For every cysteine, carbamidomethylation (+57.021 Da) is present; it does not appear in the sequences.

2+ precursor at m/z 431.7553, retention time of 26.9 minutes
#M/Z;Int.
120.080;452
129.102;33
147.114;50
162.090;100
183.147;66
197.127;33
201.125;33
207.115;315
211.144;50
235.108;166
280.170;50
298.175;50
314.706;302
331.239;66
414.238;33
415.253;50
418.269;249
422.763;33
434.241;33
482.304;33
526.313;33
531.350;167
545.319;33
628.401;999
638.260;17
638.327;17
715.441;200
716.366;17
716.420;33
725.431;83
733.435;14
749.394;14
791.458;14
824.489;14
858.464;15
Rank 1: FSPISLAK (0.99)
Formula: C41H67N9O11; Monoisotopic mass: 861.4960 Da; Precursor error: +0.0 ppm; Explained intensity: 81%; Cleavages seen: 6 of 7; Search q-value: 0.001; Protein: Aminopeptidase P2 (LOC101503378, A0A1S2XUE4)
Identified fragments: 628.401 [y6] | 120.080 [Imm-F] | 207.115 [a2] | 314.706 [y6(2+)] | 418.269 [y4] | 715.441 [y7] | 531.350 [y5] | 235.108 [b2] | 331.239 [y3] | 147.114 [y1] | 211.144 [internal-PI] | 298.175 [internal-SPI] | 129.102 [y1-H2O] | 201.125 [y2-NH3]

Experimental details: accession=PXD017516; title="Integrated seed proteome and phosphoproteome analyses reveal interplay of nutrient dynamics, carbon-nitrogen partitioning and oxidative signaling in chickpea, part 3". The analysed material came from Cicer arietinum. The protein sample was treated with trypsin for digestion. MS/MS acquired on TripleTOF 6600.